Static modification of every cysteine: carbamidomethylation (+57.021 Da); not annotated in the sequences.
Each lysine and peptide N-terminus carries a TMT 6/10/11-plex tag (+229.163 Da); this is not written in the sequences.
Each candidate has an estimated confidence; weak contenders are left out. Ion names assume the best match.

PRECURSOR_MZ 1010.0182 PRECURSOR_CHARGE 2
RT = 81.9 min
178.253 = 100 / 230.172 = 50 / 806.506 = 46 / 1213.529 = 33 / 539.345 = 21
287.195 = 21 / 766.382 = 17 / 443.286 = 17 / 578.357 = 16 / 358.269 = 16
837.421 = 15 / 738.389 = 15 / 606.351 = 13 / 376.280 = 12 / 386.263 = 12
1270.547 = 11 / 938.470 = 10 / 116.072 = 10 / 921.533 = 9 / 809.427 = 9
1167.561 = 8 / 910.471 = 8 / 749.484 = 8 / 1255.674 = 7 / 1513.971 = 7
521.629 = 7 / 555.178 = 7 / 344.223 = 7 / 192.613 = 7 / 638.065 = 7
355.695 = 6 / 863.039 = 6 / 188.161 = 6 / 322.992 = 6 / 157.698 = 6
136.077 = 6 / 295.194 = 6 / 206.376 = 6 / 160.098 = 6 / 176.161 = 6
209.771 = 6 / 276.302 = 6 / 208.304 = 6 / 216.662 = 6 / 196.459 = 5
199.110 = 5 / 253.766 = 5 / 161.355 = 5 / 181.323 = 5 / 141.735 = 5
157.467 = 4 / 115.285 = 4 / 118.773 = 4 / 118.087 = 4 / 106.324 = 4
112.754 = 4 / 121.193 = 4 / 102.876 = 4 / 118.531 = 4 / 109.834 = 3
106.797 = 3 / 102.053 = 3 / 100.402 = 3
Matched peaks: 376.280 y1 +K | 539.345 y2 +Y | 749.484 y4 +PL | 806.506 y5 +G | 921.533 y6 +D | 287.195 b1 +G | 386.263 b2 +V | 443.286 b3 +G | 606.351 b4 +Y | 766.382 b5 +C | 837.421 b6 +A | 938.470 b7 +T | 1213.529 b9 +CD | 1270.547 b10 +G | 358.269 a2 | 578.357 a4 | 738.389 a5 | 809.427 a6 | 910.471 a7 | 136.077 Imm-Y | 230.172 whole tag
Possible peptides:
1. GVGYCATCDGPLYK (near certain)
Chemical formula: C83[13C]8H141N19[15N]2O26S2 | Precursor mass error: +10.5 ppm | Share of listed intensity explained: 53% | Cleavages seen: 12 of 13 | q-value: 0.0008

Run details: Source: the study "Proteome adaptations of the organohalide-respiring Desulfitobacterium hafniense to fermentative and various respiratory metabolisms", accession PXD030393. Source species: Desulfitobacterium hafniense DCB-2. The sample: strain: DCB-2; material: cells; extract: OFF-Gel peptide fraction; fraction: 06. Digestion of the proteins employed trypsin. The spectra come from Orbitrap Fusion Lumos, and fragmentation was by HCD.